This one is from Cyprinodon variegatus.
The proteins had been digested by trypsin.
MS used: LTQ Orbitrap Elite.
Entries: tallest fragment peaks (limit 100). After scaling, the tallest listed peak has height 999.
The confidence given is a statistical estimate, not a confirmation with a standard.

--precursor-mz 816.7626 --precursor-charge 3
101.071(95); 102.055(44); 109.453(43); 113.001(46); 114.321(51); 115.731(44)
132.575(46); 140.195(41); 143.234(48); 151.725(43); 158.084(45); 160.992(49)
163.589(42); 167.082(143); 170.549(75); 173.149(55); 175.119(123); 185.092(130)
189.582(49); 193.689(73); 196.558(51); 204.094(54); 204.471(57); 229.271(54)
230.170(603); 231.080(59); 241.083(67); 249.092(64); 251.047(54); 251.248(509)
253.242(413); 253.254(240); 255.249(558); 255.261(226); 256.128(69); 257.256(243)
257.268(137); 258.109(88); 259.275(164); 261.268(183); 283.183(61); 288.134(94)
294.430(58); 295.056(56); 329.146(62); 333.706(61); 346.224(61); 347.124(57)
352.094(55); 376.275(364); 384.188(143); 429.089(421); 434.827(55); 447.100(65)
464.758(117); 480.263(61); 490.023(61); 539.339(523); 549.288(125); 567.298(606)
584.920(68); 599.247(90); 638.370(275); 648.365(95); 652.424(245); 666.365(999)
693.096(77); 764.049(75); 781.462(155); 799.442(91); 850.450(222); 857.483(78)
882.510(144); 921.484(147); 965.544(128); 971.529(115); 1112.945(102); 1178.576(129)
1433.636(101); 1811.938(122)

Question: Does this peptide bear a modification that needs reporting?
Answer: Yes, the peptide bears a TMT 6/10/11-plex tag on the N-terminus, oxidation on M12 and a TMT 6/10/11-plex tag on K17.

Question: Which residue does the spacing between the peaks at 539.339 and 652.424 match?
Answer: The match is leucine or isoleucine (L/I): gap 113.085, residue mass 113.084.

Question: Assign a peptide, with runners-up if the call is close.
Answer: (+229.16)-SYSVPSAQEQIM(+15.99)TELYK(+229.16)
Match confidence: confident

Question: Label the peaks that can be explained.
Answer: imm. Q = 101.07, imm. E = 102.06, cleaved tag = 230.17, int(PSA) = 256.13, int(AQE) = 329.15, y1 = 376.28, int(PSAQ) = 384.19, b2 = 480.26, y2 = 539.34, b3-H2O = 549.29, b3 = 567.30, a4 = 638.37, b4-H2O = 648.37, y3 = 652.42, b4 = 666.37, y4 = 781.46, b6 = 850.45, y5 = 882.51, b7 = 921.48, y6-CH4SO = 965.54, b9 = 1178.58

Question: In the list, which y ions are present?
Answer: y1, y2, y3, y4 and y5.

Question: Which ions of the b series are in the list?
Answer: b2, b3, b4, b6, b7 and b9.

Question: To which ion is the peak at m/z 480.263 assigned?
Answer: The annotation at m/z 480.263 is b2, which stands for the first 2 residues (SY), charge 1+.

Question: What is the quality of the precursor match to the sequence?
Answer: By calculation the m/z is 816.7626, which means an error of 0.0 ppm.